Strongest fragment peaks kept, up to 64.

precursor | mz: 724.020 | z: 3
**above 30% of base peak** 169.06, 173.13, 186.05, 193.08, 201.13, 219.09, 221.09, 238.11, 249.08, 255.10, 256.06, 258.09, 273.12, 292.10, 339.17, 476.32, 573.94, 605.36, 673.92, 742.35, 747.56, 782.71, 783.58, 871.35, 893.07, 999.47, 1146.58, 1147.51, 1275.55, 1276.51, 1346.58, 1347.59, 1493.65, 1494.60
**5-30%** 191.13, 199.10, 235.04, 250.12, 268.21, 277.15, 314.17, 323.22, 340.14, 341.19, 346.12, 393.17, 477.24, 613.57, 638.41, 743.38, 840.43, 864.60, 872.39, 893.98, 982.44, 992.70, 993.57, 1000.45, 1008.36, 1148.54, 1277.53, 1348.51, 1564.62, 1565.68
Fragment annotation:
m/z 169.06: b2-NH3
m/z 186.05: b2
m/z 255.10: b3-H2O
m/z 268.21: y2
m/z 273.12: b3
m/z 339.17: y3
m/z 476.32: y4
m/z 573.94: y9 2+
m/z 605.36: y5
m/z 638.41: y10 2+
m/z 673.92: y11 2+
m/z 742.35: y6
m/z 743.38: y6 13C
m/z 747.56: y12 2+
m/z 782.71: y13 2+
m/z 783.58: b14 2+
m/z 864.60: y14 2+
m/z 871.35: y7
m/z 872.39: y7 13C
m/z 893.07: y15 2+
m/z 982.44: y8-NH3
m/z 999.47: y8
m/z 1000.45: y8 13C
m/z 1008.36: b18 2+
m/z 1146.58: y9
m/z 1147.51: y9 13C
m/z 1275.55: y10
m/z 1276.51: y10 13C
m/z 1346.58: y11
m/z 1347.59: y11 13C
m/z 1493.65: y12
m/z 1494.60: y12 13C
m/z 1564.62: y13
Putative peptide: GQSLGYAFAEFQEHEHALK[Label:13C(6)15N(2)] (99%)
Chemical formula: C92[13C]6H140N24[15N]2O30
Matched intensity: 61%
Bonds covered: 17 of 18
Source protein: RNA-binding protein 28 (RBM28, Q9NW13)
Protein's organism: Homo sapiens

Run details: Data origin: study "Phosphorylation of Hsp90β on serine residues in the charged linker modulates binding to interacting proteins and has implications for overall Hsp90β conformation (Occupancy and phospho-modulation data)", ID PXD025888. Derived from Homo sapiens. For these measurements the instrument was Orbitrap Fusion. MS2 resolution: low (0.5 m/z tolerance).